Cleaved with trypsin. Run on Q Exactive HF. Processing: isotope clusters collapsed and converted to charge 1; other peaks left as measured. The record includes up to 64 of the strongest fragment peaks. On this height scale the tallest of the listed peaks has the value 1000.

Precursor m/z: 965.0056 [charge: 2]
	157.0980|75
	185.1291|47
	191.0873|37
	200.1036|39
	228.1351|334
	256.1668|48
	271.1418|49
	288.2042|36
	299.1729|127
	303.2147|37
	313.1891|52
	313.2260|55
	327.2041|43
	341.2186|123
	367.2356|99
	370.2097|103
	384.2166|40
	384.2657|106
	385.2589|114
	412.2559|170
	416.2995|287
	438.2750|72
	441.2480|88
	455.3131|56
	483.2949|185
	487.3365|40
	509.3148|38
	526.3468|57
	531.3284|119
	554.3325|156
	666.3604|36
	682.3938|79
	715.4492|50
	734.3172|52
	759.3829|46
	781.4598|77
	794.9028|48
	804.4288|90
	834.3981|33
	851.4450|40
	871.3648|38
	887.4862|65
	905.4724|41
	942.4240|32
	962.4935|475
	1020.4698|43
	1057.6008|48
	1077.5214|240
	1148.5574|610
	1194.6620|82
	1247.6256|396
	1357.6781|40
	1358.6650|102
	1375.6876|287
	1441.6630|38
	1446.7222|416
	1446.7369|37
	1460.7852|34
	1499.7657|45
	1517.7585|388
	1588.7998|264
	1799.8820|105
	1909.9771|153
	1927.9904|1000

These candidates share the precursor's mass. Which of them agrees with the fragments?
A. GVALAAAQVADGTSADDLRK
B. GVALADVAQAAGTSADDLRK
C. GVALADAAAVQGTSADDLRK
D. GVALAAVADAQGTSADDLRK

Choose A, GVALAAAQVADGTSADDLRK. Matched fragment ions of the b and y series: 24 for A, 15 for B, 16 for C and 17 for D.

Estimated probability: 0.99
Peak annotations: y2 +RK = 303.2147, y3 +L = 416.2995, y4 +D = 531.3284, y7 +SAD = 804.4288, y8 +T = 905.4724, y9 +G = 962.4935, y10 +D = 1077.5214, y11 +A = 1148.5574, y12 +V = 1247.6256, y13 +Q = 1375.6876, y14 +A = 1446.7222, y15 +A = 1517.7585, y15^2 = 759.3829, y16 +A = 1588.7998, y16^2 = 794.9028, y17^2 +L = 851.4450, b2 +GV = 157.0980, b3 +A = 228.1351, b4 +L = 341.2186, b5 +A = 412.2559, b6 +A = 483.2949, b7 +A = 554.3325, b8 +Q = 682.3938, b9 +V = 781.4598, y13-18 = 1357.6781, y13-17 = 1358.6650, a4 = 313.2260, int(AL) = 185.1291, int(AQ) = 200.1036, int(ALA) = 256.1668, int(AAQ) = 271.1418, int(AQV) = 299.1729, int(ALAA) = 327.2041, int(AAQV) = 370.2097